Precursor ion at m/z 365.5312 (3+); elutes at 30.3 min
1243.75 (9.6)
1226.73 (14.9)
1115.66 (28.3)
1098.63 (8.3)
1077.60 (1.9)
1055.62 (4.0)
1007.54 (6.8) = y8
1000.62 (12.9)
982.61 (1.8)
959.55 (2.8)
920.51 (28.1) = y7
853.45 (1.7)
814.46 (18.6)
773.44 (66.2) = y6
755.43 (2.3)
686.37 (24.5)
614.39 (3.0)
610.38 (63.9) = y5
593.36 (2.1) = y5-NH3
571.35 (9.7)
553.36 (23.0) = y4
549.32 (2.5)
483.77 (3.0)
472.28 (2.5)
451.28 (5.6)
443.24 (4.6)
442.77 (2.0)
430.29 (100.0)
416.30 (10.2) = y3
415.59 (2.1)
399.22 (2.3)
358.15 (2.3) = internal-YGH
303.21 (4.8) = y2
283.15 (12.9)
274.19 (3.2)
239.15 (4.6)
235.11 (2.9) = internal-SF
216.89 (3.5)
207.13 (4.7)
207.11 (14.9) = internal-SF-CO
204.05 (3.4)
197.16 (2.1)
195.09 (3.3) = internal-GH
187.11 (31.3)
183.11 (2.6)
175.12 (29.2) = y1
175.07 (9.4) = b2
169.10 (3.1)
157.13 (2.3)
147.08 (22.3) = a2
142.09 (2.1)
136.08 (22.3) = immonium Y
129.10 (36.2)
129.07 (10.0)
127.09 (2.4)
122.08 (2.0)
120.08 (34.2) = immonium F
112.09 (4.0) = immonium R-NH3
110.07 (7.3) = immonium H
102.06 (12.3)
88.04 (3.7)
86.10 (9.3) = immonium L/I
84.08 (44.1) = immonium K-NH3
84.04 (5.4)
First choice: SSFYGHLKR
Conf.: 0.99
Alternatives: none
Elemental formula: C50H75N15O13 | Matched intensity: 50% | Backbone bonds with an ion: 8 of 8 | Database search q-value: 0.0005 | Source protein: General transcription factor 3C polypeptide 1 (GTF3C1, Q12789) | Protein positions: 1121-1129 | Taxon: Homo sapiens | Observed mass: 1093.572 Da

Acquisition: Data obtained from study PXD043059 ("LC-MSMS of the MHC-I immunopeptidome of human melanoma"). Organism(s): Homo sapiens. Sample conditions: extract: MHC class I immunoprecipitated peptides. The peptides were not produced by a protease digestion step. Instrument | orbitrap.